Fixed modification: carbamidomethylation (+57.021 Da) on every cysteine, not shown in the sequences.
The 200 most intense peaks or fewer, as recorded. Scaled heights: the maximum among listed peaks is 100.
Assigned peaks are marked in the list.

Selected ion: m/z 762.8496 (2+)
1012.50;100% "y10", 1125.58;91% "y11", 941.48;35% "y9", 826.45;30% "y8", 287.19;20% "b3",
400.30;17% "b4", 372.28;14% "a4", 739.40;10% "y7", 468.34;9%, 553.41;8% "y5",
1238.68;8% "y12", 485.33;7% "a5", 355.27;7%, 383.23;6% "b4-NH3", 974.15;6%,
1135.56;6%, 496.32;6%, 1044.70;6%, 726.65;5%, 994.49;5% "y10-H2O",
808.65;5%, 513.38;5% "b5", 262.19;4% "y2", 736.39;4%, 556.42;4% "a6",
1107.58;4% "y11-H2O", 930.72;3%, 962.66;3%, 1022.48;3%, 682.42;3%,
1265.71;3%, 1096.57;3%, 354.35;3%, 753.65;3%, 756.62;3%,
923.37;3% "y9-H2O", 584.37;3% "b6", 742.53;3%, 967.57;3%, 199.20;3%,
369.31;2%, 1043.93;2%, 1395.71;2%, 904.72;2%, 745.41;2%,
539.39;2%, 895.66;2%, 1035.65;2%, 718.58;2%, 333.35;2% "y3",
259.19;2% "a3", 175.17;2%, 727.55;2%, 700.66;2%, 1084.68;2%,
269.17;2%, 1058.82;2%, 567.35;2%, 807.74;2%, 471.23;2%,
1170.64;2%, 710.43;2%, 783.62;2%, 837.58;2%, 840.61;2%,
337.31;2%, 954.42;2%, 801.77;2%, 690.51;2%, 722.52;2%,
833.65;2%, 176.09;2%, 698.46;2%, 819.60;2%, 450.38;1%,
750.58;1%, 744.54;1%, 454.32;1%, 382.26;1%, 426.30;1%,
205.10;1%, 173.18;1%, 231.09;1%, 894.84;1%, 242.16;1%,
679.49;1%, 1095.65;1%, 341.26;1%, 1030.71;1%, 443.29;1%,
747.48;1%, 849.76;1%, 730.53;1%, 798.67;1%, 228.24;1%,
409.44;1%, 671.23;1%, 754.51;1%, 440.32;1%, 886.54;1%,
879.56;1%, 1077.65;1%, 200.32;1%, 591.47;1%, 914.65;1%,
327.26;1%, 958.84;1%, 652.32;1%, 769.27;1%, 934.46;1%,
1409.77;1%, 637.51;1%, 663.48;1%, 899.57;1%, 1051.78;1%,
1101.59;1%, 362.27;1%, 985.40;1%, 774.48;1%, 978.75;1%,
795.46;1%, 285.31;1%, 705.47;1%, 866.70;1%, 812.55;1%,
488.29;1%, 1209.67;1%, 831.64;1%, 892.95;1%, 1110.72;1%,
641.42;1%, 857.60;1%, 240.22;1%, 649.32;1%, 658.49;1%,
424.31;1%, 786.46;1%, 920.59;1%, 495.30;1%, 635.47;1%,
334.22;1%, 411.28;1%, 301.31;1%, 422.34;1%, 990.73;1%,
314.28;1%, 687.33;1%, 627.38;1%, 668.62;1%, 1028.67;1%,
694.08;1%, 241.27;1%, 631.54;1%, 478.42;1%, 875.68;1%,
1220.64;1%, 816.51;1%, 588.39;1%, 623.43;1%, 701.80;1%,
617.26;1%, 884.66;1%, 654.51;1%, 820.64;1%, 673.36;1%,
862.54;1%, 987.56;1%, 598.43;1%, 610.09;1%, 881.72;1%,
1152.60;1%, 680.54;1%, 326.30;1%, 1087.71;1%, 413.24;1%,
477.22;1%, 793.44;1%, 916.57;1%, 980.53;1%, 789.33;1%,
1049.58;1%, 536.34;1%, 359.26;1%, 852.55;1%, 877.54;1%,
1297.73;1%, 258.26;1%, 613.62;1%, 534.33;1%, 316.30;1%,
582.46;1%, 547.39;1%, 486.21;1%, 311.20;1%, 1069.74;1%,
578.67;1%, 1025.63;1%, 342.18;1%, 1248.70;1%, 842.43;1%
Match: N(+0.98)GNIIADSGEGYASR - 0.95
Modifications: deamidation on N1
Molecular formula: C62H97N19O26
Calculated monoisotopic mass: 1523.6852 Da
Error: -0.4 ppm
Share of listed intensity explained: 58%
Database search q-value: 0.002
Precursor neutral mass: 1523.685 Da

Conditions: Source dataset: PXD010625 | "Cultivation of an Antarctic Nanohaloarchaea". The sample: run type: fraction series; organism: Candidatus Nanohaloarchaeum antarcticus with Halorubrum lacusprofundi (enrichment co-culture); material: cells (whole cell protein extract); extract: SDS-PAGE gel slice, in-gel trypsin digest; fraction: gel slice 52-95 kDa. The proteins were cleaved with trypsin. The instrument was Orbitrap Fusion Lumos. Expect fragment mass errors of up to 0.5 m/z.